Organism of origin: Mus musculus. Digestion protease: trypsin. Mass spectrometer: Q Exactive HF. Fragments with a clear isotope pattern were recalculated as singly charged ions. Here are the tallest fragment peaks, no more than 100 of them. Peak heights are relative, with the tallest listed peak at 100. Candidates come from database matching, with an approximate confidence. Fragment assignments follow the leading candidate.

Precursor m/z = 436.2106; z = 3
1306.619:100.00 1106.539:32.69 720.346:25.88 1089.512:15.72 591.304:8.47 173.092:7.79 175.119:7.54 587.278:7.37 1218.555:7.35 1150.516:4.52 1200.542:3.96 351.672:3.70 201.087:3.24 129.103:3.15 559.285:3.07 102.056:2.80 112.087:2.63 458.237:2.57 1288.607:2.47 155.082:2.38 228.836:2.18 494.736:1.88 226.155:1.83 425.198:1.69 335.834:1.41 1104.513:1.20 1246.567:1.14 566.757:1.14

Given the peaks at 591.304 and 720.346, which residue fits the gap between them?
Observed 129.042, residue mass 129.043, matched to glutamate (E).

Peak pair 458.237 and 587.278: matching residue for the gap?
The two peaks differ by 129.041; this matches glutamate (E), residue mass 129.043.

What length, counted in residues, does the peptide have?
10 residues in total.

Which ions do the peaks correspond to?
175.119	y1
591.304	y4
720.346	y5
425.198	y6++
335.834	y7+++
1106.539	y8
201.087	b2
458.237	b4
587.278	b5
566.757	b9++
351.672	y5-H2O++
494.736	y7-NH3++
1089.512	y8-NH3
1218.555	y9-NH3
173.092	a2
559.285	a5
1306.619	p
102.056	immonium E
112.087	immonium R-NH3

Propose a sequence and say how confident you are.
{"AETREERMER": 0.99}